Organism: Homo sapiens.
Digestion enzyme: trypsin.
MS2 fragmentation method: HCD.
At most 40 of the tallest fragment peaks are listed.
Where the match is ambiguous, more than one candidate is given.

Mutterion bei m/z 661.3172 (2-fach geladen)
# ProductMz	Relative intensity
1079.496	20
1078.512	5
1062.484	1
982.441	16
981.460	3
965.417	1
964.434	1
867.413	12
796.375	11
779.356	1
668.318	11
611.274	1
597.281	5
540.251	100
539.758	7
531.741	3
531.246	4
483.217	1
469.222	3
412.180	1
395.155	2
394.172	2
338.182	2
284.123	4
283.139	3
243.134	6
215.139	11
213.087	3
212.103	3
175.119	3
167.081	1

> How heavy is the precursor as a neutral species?
Applying (m/z − 1.00728) × 2 yields 1320.620 Da.

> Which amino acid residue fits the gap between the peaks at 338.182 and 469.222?
The spacing of 131.040 matches methionine (M), whose residue mass is 131.040.

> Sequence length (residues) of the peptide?
It contains 11 residues.

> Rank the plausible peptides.
* LEPN[Deamidated]AQAQMYR - confident, 99%

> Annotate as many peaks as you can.
175.12 y1
213.09 internal-PN[Deamidated]
215.14 a2
243.13 b2
284.12 internal-PN[Deamidated]A
338.18 y2
412.18 internal-PN[Deamidated]AQ
469.22 y3
483.22 internal-PN[Deamidated]AQA
531.74 y9-NH3++
540.25 y9++
597.28 y4
611.27 internal-PN[Deamidated]AQAQ
668.32 y5
779.36 y6-NH3
796.38 y6
867.41 y7
965.42 y8-NH3
982.44 y8
1079.50 y9

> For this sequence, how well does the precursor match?
Referenced to the computed m/z of 661.3139, the error is +5.0 ppm.

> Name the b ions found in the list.
b2.